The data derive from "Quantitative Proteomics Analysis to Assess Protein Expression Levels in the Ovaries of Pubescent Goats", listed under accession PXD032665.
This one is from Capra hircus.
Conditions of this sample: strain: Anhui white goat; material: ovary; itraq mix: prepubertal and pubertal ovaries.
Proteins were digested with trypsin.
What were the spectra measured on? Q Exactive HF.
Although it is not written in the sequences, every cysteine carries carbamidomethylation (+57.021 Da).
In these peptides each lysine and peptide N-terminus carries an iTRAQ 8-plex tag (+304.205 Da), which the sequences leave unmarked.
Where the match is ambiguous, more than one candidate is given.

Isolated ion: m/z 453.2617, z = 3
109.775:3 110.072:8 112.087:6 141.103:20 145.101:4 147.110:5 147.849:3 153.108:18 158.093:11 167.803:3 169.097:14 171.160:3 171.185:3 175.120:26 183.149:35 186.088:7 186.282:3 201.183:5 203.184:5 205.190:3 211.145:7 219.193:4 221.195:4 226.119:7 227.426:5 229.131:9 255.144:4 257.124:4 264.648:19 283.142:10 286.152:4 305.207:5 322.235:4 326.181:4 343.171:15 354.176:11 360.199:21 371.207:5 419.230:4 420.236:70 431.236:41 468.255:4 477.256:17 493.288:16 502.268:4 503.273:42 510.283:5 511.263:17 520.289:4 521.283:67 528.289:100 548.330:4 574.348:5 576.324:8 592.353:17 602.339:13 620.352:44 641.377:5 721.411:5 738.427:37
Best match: DTVPLPAGGAR
Probability correct: 0.99
Formula: C52[13C]7H100N17[15N]O18
Theoretical neutral mass: 1356.7668 Da
Precursor error: -2.6 ppm
Explained intensity: 82%
Bonds covered: 8 of 10
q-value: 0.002
Precursor neutral mass: 1356.763 Da
Residues the ladder does not order: G8-A10
Fragment ions: 112.09 -> imm. R-NH3, 141.10 -> int(PA-CO), 158.09 -> y1-NH3, 169.10 -> int(PA), 175.12 -> y1, 183.15 -> int(PL-CO), 186.09 -> int(AGG), 211.15 -> int(PL), 226.12 -> int(PAG), 229.13 -> y2-NH3, 257.12 -> int(AGGA), 264.65 -> y6^2, 283.14 -> int(PAGG), 286.15 -> y3-NH3, 343.17 -> y4-NH3, 354.18 -> int(PAGGA), 360.20 -> y4, 420.24 -> b1, 431.24 -> y5, 493.29 -> a2, 503.27 -> b2-H2O, 511.26 -> y6-NH3, 521.28 -> b2, 528.29 -> y6, 592.35 -> a3, 602.34 -> b3-H2O, 620.35 -> b3, 641.38 -> y7, 721.41 -> y8-NH3, 738.43 -> y8